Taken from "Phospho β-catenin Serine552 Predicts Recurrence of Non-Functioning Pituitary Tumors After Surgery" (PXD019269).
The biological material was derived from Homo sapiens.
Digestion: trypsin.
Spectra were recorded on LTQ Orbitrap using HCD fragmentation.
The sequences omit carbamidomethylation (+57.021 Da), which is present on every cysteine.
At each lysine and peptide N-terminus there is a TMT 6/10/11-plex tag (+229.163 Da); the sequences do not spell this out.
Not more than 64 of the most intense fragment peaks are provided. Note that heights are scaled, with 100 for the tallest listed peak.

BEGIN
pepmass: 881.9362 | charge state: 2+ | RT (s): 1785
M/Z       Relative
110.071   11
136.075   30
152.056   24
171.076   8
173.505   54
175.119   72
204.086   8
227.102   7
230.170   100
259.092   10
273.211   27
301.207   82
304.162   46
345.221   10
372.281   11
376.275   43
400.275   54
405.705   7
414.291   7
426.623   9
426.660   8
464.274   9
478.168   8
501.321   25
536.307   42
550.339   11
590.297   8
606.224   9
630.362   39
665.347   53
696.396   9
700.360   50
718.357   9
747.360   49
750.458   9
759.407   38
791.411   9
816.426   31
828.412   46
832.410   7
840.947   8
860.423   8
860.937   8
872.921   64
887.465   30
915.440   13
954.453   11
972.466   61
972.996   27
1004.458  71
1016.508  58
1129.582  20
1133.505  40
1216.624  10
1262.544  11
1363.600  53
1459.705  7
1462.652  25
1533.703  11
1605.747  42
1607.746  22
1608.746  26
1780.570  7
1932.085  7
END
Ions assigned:
175.119 → y1 +R
304.162 → y2 +E
747.360 → y6
1004.458 → y9 +GAE
1133.505 → y10 +Q[Deamidated]
1262.544 → y11 +E
1363.600 → y12 +T
1462.652 → y13 +V
301.207 → b1 +A
400.275 → b2 +V
501.321 → b3 +T
630.362 → b4 +E
759.407 → b5 +Q[Deamidated]
816.426 → b6 +G
887.465 → b7 +A
1016.508 → b8 +E
1129.582 → b9 +L
1216.624 → b10 +S
1459.705 → b12 +NE
273.211 → a1
372.281 → a2
872.921 → parent-H2O 2+
259.092 → internal EQ[Deamidated]
230.170 → cleaved tag
Best match: AVTEQ[Deamidated]GAELSNEER (99%)
Modifications: deamidation on Q5 | Chemical formula: C69[13C]4H120N19[15N]O30 | Theoretical neutral mass: 1761.8584 Da | Intensity explained: 56% | Bonds covered: 12 of 13 | Source protein: 14-3-3 protein theta (YWHAQ, P27348) | Neutral mass: 1761.858 Da | Order not shown by the fragments: N11-E12